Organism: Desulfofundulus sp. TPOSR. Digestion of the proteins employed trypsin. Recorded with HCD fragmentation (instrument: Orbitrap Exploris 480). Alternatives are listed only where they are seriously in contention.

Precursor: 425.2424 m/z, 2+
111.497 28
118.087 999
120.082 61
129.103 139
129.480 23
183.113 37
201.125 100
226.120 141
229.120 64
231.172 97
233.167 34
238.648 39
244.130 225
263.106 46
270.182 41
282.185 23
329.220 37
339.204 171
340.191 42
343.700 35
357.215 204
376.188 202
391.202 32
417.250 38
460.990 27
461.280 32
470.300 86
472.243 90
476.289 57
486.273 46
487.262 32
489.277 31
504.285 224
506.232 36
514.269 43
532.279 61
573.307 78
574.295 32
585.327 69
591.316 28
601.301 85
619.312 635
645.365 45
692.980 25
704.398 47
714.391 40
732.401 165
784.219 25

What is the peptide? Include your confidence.
DKIFDLV (prob. 98%)

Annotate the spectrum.
118.087: y(1) | 120.082: imm(F) | 201.125: int(DL-CO) | 226.120: b(2)-H2O | 229.120: int(DL) | 231.172: y(2) | 244.130: b(2) | 263.106: int(FD) | 329.220: a(3) | 339.204: b(3)-H2O | 340.191: b(3)-NH3 | 357.215: b(3) | 376.188: int(IFD) | 476.289: a(4) | 486.273: b(4)-H2O | 487.262: b(4)-NH3 | 489.277: int(IFDL) | 504.285: b(4) | 591.316: a(5) | 601.301: b(5)-H2O | 619.312: b(5) | 704.398: a(6) | 714.391: b(6)-H2O | 732.401: b(6)

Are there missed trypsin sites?
Missed after K2; count 1.

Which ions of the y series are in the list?
y1 and y2.

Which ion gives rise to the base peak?
m/z 118.087 = y(1); the last residue (V), charge 1+.